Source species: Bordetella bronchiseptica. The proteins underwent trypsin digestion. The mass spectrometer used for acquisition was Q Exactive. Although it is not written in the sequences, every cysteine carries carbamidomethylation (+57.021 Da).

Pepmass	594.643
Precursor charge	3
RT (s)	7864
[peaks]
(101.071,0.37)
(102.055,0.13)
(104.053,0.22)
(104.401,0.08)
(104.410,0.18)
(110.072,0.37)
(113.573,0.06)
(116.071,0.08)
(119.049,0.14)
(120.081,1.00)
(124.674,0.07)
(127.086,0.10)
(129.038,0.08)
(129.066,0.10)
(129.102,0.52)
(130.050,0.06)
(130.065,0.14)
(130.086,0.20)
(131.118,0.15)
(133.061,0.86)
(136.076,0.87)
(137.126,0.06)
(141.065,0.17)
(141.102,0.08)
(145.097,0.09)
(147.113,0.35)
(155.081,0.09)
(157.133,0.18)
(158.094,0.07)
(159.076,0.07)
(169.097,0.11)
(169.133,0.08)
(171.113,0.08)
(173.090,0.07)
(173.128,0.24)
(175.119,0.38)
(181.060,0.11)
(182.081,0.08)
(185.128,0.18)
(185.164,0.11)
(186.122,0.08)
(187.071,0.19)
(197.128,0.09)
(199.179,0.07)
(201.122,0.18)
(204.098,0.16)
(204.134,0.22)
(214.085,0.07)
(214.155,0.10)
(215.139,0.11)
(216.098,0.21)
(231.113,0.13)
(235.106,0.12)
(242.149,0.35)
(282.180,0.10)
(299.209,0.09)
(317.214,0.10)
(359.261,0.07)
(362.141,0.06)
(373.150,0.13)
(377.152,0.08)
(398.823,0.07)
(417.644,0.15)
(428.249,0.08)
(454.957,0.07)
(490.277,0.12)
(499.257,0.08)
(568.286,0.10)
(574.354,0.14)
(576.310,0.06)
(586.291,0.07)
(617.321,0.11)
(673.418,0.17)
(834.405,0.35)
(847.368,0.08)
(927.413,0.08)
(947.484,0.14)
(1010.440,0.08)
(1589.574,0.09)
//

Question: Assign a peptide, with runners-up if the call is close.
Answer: RLNDSM[Oxidation]GGYVVSQLVK - very high, 99%

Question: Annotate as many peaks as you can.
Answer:
136.076,imm. Y
129.102,y1-H2O
101.071,imm. Q
147.113,y1
104.053,imm. M
130.086,y1-NH3
673.418,y6
574.354,y5
568.286,b5-H2O
127.086,b2-NH3²⁺
1010.440,b9
847.368,b8
499.257,b4
586.291,b5
359.261,y3

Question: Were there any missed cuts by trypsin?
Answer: 1 (after R1).

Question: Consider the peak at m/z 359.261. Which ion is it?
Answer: Peak at m/z 359.261, assigned y3: the last 3 residues (LVK), charge 1+.